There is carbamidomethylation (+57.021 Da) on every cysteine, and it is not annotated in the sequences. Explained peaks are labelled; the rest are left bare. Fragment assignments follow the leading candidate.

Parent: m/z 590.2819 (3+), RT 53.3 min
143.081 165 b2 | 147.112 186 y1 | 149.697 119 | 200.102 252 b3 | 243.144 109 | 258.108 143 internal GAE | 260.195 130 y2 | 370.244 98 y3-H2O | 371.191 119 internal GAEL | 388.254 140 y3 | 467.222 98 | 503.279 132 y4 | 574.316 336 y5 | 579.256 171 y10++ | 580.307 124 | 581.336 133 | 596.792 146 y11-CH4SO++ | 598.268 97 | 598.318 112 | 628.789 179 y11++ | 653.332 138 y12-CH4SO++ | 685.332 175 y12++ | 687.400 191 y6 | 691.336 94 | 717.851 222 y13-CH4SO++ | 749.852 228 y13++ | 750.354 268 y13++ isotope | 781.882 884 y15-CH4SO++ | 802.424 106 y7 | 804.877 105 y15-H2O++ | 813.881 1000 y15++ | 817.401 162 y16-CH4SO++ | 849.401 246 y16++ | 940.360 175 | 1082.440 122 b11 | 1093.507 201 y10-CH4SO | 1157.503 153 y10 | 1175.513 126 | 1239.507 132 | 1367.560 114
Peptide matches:
1. AAGAELVGM[+15.9949]EDLADQIK plus a sodium ion in place of a proton (+21.982 Da), site not determined (0.90)
Precursor neutral mass: 1767.824 Da

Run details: Protein cleavage by trypsin. The spectra come from Orbitrap Fusion Lumos, and fragmentation was by HCD.